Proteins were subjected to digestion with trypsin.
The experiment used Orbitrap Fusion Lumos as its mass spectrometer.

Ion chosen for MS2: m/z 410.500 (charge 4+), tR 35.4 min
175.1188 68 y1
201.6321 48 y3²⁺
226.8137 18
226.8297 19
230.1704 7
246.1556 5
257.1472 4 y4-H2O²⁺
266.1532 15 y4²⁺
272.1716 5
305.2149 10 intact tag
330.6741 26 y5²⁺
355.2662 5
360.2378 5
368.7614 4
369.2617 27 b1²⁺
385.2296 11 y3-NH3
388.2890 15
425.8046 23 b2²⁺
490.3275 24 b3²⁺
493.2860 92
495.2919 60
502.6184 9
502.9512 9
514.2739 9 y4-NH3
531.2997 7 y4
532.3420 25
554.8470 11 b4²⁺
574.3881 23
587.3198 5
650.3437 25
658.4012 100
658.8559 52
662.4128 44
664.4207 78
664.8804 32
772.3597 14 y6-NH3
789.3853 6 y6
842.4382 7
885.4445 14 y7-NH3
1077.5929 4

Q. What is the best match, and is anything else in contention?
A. (+304.21)-K(+304.21)LEEEARR
Estimated confidence: 99%

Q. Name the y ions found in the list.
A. y1, y3, y4, y5 and y6.

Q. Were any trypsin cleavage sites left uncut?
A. The count is 2, after K1 and R7.

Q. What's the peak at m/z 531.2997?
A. m/z 531.2997 is due to y4, that is, the last 4 residues (EARR), charge 1+.